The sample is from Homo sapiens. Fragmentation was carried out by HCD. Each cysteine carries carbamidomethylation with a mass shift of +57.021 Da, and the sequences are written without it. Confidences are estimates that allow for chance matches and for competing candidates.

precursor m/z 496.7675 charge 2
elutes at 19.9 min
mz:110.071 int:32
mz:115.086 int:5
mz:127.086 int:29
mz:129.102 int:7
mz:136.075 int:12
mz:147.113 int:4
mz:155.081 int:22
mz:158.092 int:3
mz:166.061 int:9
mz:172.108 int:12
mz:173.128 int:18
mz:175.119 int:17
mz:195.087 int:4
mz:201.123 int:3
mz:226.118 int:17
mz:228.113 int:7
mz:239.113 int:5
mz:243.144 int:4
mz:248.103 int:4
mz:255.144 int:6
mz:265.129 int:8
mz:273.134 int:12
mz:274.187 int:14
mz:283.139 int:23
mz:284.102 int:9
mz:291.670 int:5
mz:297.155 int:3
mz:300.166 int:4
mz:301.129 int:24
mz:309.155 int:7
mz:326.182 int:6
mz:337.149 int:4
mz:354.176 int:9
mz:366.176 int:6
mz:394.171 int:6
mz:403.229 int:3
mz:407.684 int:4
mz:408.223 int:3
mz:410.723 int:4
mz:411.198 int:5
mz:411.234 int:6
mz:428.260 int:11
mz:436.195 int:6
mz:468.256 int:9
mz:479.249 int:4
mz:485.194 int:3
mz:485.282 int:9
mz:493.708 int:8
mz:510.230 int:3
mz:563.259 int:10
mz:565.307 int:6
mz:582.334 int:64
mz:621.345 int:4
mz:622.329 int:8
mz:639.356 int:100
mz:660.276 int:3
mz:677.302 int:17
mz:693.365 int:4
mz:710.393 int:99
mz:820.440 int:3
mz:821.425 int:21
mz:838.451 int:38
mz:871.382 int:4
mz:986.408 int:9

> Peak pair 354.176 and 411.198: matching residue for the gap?
The difference is 57.022, which corresponds to glycine (G), residue mass 57.021.

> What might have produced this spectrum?
  GPQAGPGPGVR	very high

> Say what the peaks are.
175.119 is y1; 274.187 is y2; 428.260 is y4; 485.282 is y5; 243.144 is y5 2+; 582.334 is y6; 291.670 is y6 2+; 639.356 is y7; 710.393 is y8; 838.451 is y9; 468.256 is y10 2+; 155.081 is b2; 283.139 is b3; 354.176 is b4; 411.198 is b5; 158.092 is y1-NH3; 411.234 is y4-NH3; 565.307 is y6-NH3; 622.329 is y7-NH3; 693.365 is y8-NH3; 821.425 is y9-NH3; 265.129 is b3-H2O; 337.149 is b4-NH3; 394.171 is b5-NH3; 127.086 is a2; 255.144 is a3; 326.182 is a4; 226.118 is internal PQ; 297.155 is internal PQA; 309.155 is internal GPGP; 408.223 is internal PGPGV

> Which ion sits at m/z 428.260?
The ion observed at m/z 428.260 is y4. It represents the last 4 residues (PGVR), charge 1+.